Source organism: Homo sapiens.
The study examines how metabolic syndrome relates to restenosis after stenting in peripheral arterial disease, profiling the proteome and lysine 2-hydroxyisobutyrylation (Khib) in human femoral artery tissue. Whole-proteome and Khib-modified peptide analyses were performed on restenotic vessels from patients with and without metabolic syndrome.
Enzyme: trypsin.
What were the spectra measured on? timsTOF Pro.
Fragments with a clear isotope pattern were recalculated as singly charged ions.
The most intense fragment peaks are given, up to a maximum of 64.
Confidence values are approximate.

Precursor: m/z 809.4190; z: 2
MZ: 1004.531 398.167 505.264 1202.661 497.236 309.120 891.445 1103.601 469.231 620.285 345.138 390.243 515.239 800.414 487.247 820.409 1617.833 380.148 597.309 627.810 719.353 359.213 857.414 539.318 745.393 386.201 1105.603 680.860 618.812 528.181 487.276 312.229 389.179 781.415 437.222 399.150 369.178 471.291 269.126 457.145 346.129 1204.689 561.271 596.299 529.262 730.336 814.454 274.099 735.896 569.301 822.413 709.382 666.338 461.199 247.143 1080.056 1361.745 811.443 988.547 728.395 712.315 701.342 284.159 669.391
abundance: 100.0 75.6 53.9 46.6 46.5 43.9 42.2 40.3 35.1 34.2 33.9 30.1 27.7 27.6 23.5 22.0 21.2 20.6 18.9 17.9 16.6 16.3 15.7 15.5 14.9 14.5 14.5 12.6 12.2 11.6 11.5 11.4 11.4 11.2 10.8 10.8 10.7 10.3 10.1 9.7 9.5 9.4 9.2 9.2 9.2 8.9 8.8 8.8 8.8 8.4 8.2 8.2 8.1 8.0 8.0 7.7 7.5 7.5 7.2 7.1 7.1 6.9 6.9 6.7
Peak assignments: {"y4": 505.26, "y5": 620.29, "y6": 719.35, "y7": 820.41, "y8": 891.45, "y9": 1004.53, "y10": 1103.60, "y11": 1202.66, "y13(2+)": 680.86, "b3": 345.14, "b5": 515.24, "y4-H2O": 487.25, "y6-H2O": 701.34, "y8-H2O(2+)": 437.22, "y14-H2O(2+)": 735.90, "b4-H2O": 398.17, "b4-NH3": 399.15, "b5-H2O": 497.24, "b6-H2O": 596.30, "b7-H2O": 709.38, "b8-NH3": 781.42, "p-H2O(2+)": 800.41, "p": 1617.83, "internal-VVL": 312.23, "internal-QSAV": 386.20}
Proposed peptide: EQSAVVLATVDN(deam)DKK
Posterior probability: 0.80
Close rivals: nothing close
Precursor neutral mass: 1616.823 Da